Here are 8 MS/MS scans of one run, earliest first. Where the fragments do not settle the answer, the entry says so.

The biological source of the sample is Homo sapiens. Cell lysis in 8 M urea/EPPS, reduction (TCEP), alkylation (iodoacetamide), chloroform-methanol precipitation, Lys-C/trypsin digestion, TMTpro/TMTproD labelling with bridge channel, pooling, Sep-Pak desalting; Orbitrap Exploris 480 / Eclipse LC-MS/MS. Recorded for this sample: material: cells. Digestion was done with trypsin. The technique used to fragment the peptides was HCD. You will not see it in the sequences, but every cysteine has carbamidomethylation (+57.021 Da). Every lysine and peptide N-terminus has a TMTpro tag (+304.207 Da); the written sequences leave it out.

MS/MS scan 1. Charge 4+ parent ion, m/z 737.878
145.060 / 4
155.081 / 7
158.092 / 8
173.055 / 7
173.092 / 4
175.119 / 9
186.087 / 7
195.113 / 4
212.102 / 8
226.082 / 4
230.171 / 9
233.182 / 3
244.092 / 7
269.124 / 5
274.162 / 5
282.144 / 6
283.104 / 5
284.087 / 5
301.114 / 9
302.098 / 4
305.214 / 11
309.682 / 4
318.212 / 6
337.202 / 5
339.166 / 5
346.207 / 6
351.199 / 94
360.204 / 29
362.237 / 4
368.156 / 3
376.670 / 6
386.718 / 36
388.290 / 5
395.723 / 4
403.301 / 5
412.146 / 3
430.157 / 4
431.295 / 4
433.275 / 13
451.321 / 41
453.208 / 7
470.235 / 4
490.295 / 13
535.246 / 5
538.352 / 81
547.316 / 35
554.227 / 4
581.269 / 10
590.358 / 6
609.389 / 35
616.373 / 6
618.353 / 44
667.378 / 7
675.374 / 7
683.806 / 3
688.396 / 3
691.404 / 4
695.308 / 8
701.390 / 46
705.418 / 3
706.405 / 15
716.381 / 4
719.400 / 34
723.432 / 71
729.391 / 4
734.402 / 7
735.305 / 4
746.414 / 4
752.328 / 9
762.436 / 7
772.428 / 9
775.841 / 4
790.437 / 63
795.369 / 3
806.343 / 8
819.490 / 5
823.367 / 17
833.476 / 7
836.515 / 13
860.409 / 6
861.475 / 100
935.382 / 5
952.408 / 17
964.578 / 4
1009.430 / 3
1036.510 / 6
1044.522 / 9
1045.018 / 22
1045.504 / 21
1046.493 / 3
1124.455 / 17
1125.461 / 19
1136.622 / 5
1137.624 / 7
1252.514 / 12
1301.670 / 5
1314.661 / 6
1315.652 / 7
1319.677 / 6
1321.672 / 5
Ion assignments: 145.060 = internal SG, 155.081 = internal AT-H2O, 158.092 = internal NA-CO, 173.055 = internal GD, 173.092 = internal AT, 186.087 = internal NA, 195.113 = internal PP, 244.092 = internal DQ, 282.144 = internal PPS, 284.087 = internal EGD-H2O, 301.114 = internal GDQ, 302.098 = internal EGD, 305.214 = intact tag, 339.166 = internal PPSG, 362.237 = b1, 430.157 = internal EGDQ, 433.275 = b2, 451.321 = y1, 453.208 = internal PPSGN, 490.295 = b3, 538.352 = y2, 547.316 = b4, 581.269 = internal PPSGNQ, 590.358 = a5, 609.389 = y3, 618.353 = b5, 691.404 = a6, 701.390 = b6-H2O, 705.418 = y4-H2O, 706.405 = y4-NH3, 719.400 = b6, 723.432 = y4, 772.428 = b7-H2O, 790.437 = b7, 819.490 = y5-NH3, 833.476 = a8, 836.515 = y5, 861.475 = b8, 964.578 = y6, 1044.522 = y18++, 1136.622 = y8, 1319.677 = y10-NH3
Best candidate: GAGGATAAPPSGNQNGAEGDQINASK
Probability correct: 0.99
Not ruled out: none
Elemental formula: C109[13C]14H200N34[15N]4O45
Calculated mass: 2947.4881 Da
Protein match: Heterogeneous nuclear ribonucleoprotein A/B (HNRNPAB, Q99729)
Termini: one end was not made by the enzyme
Order not fixed by the main ion series: P9-E18, G19-D20

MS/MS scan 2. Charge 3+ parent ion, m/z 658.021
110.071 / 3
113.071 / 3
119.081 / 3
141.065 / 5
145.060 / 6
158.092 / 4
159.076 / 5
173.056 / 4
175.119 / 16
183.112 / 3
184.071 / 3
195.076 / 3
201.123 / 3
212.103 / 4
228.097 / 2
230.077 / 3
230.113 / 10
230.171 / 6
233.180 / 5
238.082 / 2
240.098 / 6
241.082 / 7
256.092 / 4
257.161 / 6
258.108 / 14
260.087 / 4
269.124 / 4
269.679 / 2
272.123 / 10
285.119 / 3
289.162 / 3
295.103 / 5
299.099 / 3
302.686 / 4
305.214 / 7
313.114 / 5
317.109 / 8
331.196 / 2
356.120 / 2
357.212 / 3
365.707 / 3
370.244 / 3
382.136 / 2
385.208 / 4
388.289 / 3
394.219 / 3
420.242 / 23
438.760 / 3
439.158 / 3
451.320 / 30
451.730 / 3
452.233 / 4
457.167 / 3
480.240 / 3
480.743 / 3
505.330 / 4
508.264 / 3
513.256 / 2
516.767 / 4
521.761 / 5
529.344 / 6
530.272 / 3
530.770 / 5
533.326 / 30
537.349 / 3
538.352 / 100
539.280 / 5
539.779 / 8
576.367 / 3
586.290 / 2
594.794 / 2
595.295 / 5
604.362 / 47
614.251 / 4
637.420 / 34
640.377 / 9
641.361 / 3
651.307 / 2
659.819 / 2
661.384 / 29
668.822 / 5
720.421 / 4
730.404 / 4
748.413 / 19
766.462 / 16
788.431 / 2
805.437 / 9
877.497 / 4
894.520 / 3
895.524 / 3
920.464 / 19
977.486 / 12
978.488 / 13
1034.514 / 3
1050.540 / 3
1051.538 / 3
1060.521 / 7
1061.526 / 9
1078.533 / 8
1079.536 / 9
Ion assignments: 141.065 = internal GT-H2O, 145.060 = internal GS, 159.076 = internal GT, 173.056 = internal GD, 212.103 = internal TQ-H2O, 230.077 = internal GDG, 230.113 = internal TQ, 240.098 = internal QE-H2O, 258.108 = internal QE, 260.087 = internal SGD, 269.679 = y2++, 305.214 = intact tag, 317.109 = internal GSGD, 420.242 = b1, 438.760 = y5-H2O++, 451.320 = y1, 505.330 = a2, 533.326 = b2, 538.352 = y2, 576.367 = a3, 604.362 = b3, 637.420 = y3, 661.384 = b4, 720.421 = a5, 730.404 = b5-H2O, 748.413 = b5, 766.462 = y4, 805.437 = b6, 877.497 = y5-NH3, 894.520 = y5, 895.524 = y5 isotope, 920.464 = b7, 977.486 = b8, 978.488 = b8 isotope, 1050.540 = a9, 1051.538 = a9 isotope, 1060.521 = b9-H2O, 1061.526 = b9-H2O isotope, 1078.533 = b9, 1079.536 = b9 isotope
Best candidate: DIAGSGDGTQEVSK
Probability correct: 0.99
Not ruled out: none
Elemental formula: C70[13C]14H140N18[15N]4O31
Calculated mass: 1971.0406 Da
Protein match: SAFB-like transcription modulator (SLTM, Q9NWH9)
Order not fixed by the main ion series: none

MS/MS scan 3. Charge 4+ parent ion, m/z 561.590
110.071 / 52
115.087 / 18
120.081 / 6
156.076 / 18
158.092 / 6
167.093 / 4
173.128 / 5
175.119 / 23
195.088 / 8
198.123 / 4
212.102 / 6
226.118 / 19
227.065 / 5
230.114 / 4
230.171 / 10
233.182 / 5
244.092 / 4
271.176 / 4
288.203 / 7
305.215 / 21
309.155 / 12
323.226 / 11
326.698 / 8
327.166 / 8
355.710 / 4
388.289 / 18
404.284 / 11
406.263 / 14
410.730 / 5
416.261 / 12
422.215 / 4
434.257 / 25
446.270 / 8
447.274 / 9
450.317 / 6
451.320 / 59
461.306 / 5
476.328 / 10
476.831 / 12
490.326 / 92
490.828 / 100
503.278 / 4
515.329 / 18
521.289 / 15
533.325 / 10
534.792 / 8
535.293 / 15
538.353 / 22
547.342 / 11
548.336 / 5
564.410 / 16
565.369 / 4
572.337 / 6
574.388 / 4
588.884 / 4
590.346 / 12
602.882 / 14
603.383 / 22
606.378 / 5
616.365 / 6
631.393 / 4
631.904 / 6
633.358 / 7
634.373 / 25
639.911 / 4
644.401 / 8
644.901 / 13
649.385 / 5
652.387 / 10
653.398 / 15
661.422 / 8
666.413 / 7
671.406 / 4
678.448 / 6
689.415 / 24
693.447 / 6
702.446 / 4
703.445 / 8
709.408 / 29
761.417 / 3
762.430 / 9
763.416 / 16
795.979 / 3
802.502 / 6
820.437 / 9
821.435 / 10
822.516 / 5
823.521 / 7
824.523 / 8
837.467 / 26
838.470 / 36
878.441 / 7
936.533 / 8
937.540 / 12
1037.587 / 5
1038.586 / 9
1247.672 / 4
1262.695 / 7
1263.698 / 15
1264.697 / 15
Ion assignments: 110.071 = imm(H), 158.092 = y1-NH3, 175.119 = y1, 271.176 = y2-NH3, 288.203 = y2, 305.215 = intact tag, 309.155 = internal PQT-H2O, 326.698 = y5++, 327.166 = internal PQT, 406.263 = a1, 410.730 = y7-NH3++, 416.261 = y3, 422.215 = internal VQGH, 434.257 = b1, 490.326 = b3++, 490.828 = b3++ isotope, 515.329 = y4, 547.342 = b2, 602.882 = b5++, 603.383 = b5++ isotope, 644.401 = b6-H2O++, 644.901 = b6-H2O++ isotope, 652.387 = y5, 653.398 = b6++, 709.408 = y6, 820.437 = y7-NH3, 821.435 = y7-NH3 isotope, 837.467 = y7, 838.470 = y7 isotope, 936.533 = y8, 937.540 = y8 isotope, 1037.587 = y9, 1038.586 = y9 isotope, 1262.695 = y11, 1263.698 = y11 isotope, 1264.697 = y11 2nd isotope
Best candidate: ELKPQTVQGHVQLR selected as M+2
Probability correct: 0.99
Not ruled out: none
Elemental formula: C87[13C]14H171N25[15N]4O27
Calculated mass: 2240.3250 Da
Protein match: Tetratricopeptide repeat protein 21B (TTC21B, Q7Z4L5)
Order not fixed by the main ion series: P4-Q5

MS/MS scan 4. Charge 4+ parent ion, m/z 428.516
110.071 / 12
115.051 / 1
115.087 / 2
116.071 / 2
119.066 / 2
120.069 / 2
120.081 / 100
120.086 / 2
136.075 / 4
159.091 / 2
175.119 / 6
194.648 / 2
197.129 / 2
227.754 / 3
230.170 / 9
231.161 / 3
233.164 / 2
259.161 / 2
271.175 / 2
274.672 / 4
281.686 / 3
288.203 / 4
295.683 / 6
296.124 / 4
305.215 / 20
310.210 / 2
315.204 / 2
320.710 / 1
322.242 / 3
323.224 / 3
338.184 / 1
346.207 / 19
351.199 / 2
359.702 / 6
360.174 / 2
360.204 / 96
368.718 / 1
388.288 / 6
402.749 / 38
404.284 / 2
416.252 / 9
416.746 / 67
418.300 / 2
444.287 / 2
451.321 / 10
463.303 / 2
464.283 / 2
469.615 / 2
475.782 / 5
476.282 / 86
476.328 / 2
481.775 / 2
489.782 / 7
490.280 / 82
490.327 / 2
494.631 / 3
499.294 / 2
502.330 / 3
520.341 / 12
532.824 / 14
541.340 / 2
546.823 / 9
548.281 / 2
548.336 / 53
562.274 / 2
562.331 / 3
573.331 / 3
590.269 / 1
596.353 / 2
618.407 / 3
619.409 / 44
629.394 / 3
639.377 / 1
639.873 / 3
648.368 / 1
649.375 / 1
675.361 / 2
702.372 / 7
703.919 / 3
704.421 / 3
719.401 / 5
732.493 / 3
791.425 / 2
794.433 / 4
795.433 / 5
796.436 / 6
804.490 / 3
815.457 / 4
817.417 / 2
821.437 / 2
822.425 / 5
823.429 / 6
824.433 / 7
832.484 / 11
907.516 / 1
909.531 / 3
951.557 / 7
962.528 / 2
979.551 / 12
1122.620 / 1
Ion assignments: 120.081 = imm(F), 231.161 = b1++, 295.683 = b2++, 305.215 = intact tag, 310.210 = y3++, 351.199 = b3-H2O++, 360.204 = b3++, 416.746 = b4++, 451.321 = y1, 490.280 = b5++, 502.330 = y2-H2O, 520.341 = y2, 546.823 = b6++, 573.331 = b2-NH3, 596.353 = b7++, 619.409 = y3, 702.372 = b3-NH3, 719.401 = b3, 732.493 = y4, 804.490 = a4, 815.457 = b4-NH3, 832.484 = b4, 951.557 = a5, 962.528 = b5-NH3, 979.551 = b5
Best candidate: REELFIVS(-h2o)K
Probability correct: 0.90
Not ruled out: none
Elemental formula: C67[13C]14H133N15[15N]4O20
Calculated mass: 1710.0325 Da
Protein match: Aldo-keto reductase family 1 member B1 (AKR1B1, P15121)
Order not fixed by the main ion series: none

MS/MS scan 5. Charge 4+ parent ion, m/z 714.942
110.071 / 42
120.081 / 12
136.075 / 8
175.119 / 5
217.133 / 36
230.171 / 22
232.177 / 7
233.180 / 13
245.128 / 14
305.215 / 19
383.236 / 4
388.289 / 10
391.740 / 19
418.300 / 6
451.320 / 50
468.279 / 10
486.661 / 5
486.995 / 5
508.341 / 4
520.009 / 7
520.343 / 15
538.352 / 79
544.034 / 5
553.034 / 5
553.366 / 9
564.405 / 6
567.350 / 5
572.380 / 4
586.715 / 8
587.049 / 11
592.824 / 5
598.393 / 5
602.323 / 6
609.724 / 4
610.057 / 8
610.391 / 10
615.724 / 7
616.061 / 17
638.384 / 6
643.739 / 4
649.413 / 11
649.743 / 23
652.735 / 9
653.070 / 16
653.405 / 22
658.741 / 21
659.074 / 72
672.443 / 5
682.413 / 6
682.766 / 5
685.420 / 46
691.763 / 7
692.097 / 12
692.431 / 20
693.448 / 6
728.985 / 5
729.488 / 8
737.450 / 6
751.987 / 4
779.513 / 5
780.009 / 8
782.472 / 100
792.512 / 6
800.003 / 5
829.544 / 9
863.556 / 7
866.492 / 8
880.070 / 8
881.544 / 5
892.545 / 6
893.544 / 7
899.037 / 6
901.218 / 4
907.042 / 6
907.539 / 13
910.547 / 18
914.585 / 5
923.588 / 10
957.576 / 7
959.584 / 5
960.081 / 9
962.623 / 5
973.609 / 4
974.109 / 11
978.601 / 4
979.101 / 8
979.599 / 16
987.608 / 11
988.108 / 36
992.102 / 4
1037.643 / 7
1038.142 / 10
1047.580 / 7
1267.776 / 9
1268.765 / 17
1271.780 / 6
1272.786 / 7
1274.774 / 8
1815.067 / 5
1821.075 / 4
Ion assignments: 120.081 = imm(F), 305.215 = intact tag, 391.740 = y4++, 451.320 = y1, 520.009 = b6+++, 520.343 = y2-H2O, 538.352 = y2, 553.034 = b7+++, 553.366 = b7+++ isotope, 586.715 = b8+++, 587.049 = b8+++ isotope, 615.724 = b9+++, 616.061 = b9+++ isotope, 658.741 = b10+++, 659.074 = b10+++ isotope, 672.443 = b4++, 685.420 = y3, 691.763 = b11+++, 692.097 = b11+++ isotope, 692.431 = b11+++ 2nd isotope, 728.985 = b5++, 729.488 = b5++ isotope, 779.513 = b6++, 780.009 = b6++ isotope, 782.472 = y4, 881.544 = y5, 978.601 = b10-H2O++, 979.101 = b10-NH3++, 979.599 = b10-NH3++ isotope, 987.608 = b10++, 988.108 = b10++ isotope
Best candidate: SKSKITVTSEVPFSK selected as M+2
Probability correct: 0.99
Not ruled out: none
Elemental formula: C105[13C]28H224N22[15N]8O36
Calculated mass: 2853.7322 Da
Protein match: Large ribosomal subunit protein eL22 (RPL22, P35268)
Order not fixed by the main ion series: S1-K4

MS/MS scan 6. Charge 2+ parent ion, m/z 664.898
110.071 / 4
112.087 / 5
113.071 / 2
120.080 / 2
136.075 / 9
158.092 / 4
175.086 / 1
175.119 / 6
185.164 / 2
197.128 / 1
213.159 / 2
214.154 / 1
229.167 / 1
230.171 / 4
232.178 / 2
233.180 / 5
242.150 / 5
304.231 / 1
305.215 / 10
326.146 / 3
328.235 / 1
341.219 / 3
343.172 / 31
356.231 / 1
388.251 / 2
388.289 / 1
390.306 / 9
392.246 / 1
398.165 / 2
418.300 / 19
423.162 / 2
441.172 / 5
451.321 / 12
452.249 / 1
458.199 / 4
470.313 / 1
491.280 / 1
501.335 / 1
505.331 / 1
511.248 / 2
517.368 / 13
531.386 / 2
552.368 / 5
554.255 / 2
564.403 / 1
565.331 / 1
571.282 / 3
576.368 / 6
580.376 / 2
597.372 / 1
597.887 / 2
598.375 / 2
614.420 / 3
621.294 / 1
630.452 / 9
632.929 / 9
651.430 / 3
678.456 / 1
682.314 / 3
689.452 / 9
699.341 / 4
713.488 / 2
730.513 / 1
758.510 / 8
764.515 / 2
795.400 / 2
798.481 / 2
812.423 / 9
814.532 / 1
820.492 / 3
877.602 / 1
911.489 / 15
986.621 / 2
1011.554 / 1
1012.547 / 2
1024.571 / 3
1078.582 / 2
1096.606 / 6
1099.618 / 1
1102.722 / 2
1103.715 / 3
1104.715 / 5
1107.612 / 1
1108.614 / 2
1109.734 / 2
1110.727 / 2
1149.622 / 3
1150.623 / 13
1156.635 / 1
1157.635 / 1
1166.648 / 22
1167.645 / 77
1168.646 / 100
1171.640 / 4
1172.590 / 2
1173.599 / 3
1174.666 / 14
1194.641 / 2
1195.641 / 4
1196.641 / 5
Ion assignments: 112.087 = imm(R-NH3), 158.092 = y1-NH3, 175.119 = y1, 305.215 = intact tag, 326.146 = y3-NH3, 341.219 = internal VLQ, 343.172 = y3, 390.306 = a1, 418.300 = b1, 441.172 = y4-NH3, 458.199 = y4, 517.368 = b2, 554.255 = y5-NH3, 571.282 = y5, 630.452 = b3, 682.314 = y6-NH3, 699.341 = y6, 730.513 = a4, 758.510 = b4, 795.400 = y7-NH3, 812.423 = y7, 911.489 = y8, 986.621 = b6
Best candidate: IVLQIDN(-nh3)AR
Probability correct: 0.75
Not ruled out: anything else [0.25]

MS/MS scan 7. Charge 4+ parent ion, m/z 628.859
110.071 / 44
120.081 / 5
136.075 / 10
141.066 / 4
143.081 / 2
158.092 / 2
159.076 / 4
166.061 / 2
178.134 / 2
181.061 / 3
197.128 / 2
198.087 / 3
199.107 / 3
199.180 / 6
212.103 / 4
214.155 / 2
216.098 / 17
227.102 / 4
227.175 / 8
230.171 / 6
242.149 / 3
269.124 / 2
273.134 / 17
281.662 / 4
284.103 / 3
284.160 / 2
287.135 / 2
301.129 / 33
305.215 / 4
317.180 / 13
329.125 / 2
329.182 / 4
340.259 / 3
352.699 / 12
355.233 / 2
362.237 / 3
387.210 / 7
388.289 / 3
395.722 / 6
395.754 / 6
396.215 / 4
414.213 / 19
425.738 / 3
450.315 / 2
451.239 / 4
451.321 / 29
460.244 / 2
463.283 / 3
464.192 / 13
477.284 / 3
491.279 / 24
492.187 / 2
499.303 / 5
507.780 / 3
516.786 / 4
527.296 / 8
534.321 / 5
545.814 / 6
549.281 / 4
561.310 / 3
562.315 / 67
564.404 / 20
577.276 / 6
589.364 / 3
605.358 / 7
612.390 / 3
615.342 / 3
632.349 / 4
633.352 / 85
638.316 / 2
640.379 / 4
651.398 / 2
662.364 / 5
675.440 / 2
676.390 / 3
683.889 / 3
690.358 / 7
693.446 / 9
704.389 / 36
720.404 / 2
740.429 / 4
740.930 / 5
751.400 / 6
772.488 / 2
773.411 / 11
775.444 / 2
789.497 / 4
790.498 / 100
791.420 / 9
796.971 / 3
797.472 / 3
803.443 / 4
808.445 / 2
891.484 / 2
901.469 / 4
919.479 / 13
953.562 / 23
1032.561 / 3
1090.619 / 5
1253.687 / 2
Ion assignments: 110.071 = imm(H), 136.075 = imm(Y), 141.066 = internal AS-H2O, 143.081 = internal AA, 159.076 = internal AS, 198.087 = internal SQ-H2O, 199.107 = internal PE-CO, 199.180 = internal LI-CO, 214.155 = internal QL-CO, 216.098 = internal SQ, 227.102 = internal PE, 227.175 = internal LI, 242.149 = internal QL, 269.124 = internal ASQ-H2O, 273.134 = internal YH-CO, 287.135 = internal ASQ, 301.129 = internal YH, 305.215 = intact tag, 329.182 = internal SQL, 340.259 = internal LIL, 355.233 = internal QLI, 362.237 = b1, 395.754 = y4++, 414.213 = internal LYH, 451.321 = y1, 463.283 = a2, 464.192 = internal YHY, 477.284 = y5++, 491.279 = b2, 527.296 = internal ILYH, 534.321 = a3, 545.814 = y6++, 562.315 = b3, 564.404 = y2, 577.276 = internal LYHY, 605.358 = a4, 615.342 = b4-H2O, 633.352 = b4, 675.440 = y3-H2O, 676.390 = a5, 683.889 = y8++, 693.446 = y3, 704.389 = b5, 740.429 = y9++, 740.930 = y9++ isotope, 772.488 = y4-H2O, 773.411 = b6-H2O, 790.498 = y4, 791.420 = b6, 796.971 = y10++, 797.472 = y10++ isotope, 891.484 = a7, 901.469 = b7-H2O, 919.479 = b7, 953.562 = y5, 1032.561 = b8, 1090.619 = y6, 1253.687 = y7
Best candidate: GEAAASQLILYHYPELK selected as M+1
Probability correct: 0.99
Not ruled out: none
Elemental formula: C104[13C]14H185N23[15N]4O32
Calculated mass: 2510.4030 Da
Protein match: ATP synthase mitochondrial F1 complex assembly factor 1 (ATPAF1, Q5TC12)
Order not fixed by the main ion series: none

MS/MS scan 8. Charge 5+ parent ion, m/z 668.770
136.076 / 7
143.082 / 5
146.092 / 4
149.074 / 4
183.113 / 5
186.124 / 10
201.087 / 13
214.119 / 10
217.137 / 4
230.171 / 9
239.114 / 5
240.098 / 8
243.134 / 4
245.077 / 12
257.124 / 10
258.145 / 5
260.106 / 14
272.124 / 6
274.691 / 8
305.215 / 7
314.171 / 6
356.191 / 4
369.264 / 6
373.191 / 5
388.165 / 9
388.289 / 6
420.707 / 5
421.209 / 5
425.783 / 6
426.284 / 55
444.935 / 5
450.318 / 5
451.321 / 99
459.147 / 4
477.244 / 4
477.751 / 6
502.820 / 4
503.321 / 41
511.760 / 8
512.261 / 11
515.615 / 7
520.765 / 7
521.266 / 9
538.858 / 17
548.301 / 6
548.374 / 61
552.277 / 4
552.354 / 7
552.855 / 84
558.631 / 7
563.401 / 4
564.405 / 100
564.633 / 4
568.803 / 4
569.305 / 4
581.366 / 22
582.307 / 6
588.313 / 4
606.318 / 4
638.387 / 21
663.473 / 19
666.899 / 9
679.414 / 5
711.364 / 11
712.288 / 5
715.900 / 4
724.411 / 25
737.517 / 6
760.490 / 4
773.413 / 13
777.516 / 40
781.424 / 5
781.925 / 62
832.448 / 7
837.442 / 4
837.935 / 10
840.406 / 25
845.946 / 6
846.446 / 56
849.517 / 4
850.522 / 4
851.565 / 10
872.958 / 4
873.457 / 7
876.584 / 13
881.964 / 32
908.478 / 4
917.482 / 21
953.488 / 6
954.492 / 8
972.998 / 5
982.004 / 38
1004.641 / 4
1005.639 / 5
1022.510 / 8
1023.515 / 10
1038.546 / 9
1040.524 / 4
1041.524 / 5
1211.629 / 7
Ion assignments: 143.082 = internal AA, 186.124 = internal VN-CO, 201.087 = internal EA, 214.119 = internal VN, 243.134 = internal EL, 245.077 = internal DE, 257.124 = internal QQ, 260.106 = internal MQ, 272.124 = internal EAA, 305.215 = intact tag, 314.171 = internal AEL, 356.191 = internal QQV, 369.264 = b1++, 373.191 = internal LMQ, 388.165 = internal MQQ, 426.284 = b2++, 451.321 = y1, 502.820 = y6++, 503.321 = b4++, 521.266 = y22^5, 552.855 = b5++, 564.405 = y2, 581.366 = b6++, 638.387 = b7++, 663.473 = y3, 666.899 = b8++, 715.900 = b9-NH3++, 724.411 = b9++, 737.517 = b1, 760.490 = y4-NH3, 773.413 = b10-NH3++, 777.516 = y4, 781.925 = b10++, 837.442 = b11-H2O++, 837.935 = b11-NH3++, 846.446 = b11++, 851.565 = b2, 872.958 = b12-H2O++, 873.457 = b12-NH3++, 876.584 = y5, 881.964 = b12++, 908.478 = b13-H2O++, 917.482 = b13++, 972.998 = b14-H2O++, 982.004 = b14++, 1004.641 = y6, 1005.639 = b4, 1038.546 = b15++
Best candidate: KNPGVGNGDDEAAELMQQVNVLK selected as M+1
Probability correct: 0.98
Not ruled out: none
Elemental formula: C125[13C]21H243N33[15N]6O46S
Calculated mass: 3337.8122 Da
Protein match: Microtubule-associated protein RP/EB family member 1 (MAPRE1, Q15691)
Order not fixed by the main ion series: P3-G4, M16-Q17